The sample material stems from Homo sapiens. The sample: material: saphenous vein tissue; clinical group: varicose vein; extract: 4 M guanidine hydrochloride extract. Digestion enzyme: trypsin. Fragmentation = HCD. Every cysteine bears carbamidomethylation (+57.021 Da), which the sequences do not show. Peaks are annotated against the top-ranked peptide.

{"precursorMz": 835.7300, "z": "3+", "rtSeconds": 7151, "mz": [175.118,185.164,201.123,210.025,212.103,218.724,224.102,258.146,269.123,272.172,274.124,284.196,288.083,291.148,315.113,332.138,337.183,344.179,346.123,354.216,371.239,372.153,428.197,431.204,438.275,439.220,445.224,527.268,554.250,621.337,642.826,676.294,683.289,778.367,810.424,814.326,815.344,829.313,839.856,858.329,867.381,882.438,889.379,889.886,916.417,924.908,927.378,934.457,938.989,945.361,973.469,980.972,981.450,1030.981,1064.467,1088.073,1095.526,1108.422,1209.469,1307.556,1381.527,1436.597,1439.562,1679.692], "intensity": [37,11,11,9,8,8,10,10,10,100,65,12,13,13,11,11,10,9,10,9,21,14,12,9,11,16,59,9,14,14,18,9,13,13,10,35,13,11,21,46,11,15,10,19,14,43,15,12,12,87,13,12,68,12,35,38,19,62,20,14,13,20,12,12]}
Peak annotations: {"y3": 439.22, "y4": 554.25, "y5": 683.29, "y6": 814.33, "y8": 1064.47, "y10": 1307.56, "y11": 1436.60, "y13²⁺": 839.86, "y14²⁺": 889.38, "y15²⁺": 924.91, "y16²⁺": 981.45, "y17²⁺": 1030.98, "b2": 274.12, "b3": 445.22, "y2-H2O": 258.15, "b3-NH3": 428.20, "b4-NH3": 527.27, "int(VLA)": 284.20, "int(NQE)": 372.15, "y14²⁺ 13C": 889.89}
Peptide candidates:
  ICK(+43.01)VLAVNQENEHLMEDYEK	70%
  (+43.01)-ICKVLAVNQENEHLMEDYEK	30%
Taxon: Homo sapiens | Neutral mass: 2504.168 Da